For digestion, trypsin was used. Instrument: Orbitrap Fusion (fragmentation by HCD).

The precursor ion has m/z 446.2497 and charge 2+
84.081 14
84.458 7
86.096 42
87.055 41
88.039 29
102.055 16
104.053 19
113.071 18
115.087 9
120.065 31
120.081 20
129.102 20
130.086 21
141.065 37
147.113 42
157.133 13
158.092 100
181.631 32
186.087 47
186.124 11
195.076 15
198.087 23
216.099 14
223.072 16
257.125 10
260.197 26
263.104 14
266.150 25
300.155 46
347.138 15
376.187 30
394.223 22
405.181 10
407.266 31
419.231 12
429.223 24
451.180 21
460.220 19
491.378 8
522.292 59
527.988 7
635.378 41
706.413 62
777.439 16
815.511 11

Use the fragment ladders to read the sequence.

The 2+ precursor at m/z 446.2497 corresponds to a neutral mass of 890.485 Da.

y-ion ladder, read starting at the C-terminus, from H2O plus a proton (19.018):
y1 147.113: +128.095 = K
y2 260.197: +113.084 = L/I
y3 407.266: +147.069 = F
y4 522.292: +115.026 = D
y5 635.378: +113.086 = L/I
y6 706.413: +71.035 = A
The whole peptide (MH+) lies 185.08 above the last y ion, matching a gap consistent with A + N, or G + Q

Here is the b series, read from the N-terminus and starting from a proton (1.007):
b2 186.087: +185.080 = a gap consistent with A + N, or G + Q
b3 257.125: +71.038 = A

What the steps support is [185.080 Da]ALDFLK; they leave the rest open. Mass does not tell L from I, so L stands for either.

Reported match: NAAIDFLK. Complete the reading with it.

Gap 185.080 -> NA (185.080)
Total: 890.486 Da calculated, 890.485 Da from the precursor.

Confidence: 99%
Ion assignments:
147.113 → y1
260.197 → y2
407.266 → y3
522.292 → y4
635.378 → y5
706.413 → y6
186.087 → b2
257.125 → b3
129.102 → y1-H2O
130.086 → y1-NH3
87.055 → a1
158.092 → a2
263.104 → internal DF
300.155 → internal AID
376.187 → internal IDF
84.081 → imm(K-NH3)
86.096 → imm(L/I)
88.039 → imm(D)
120.081 → imm(F)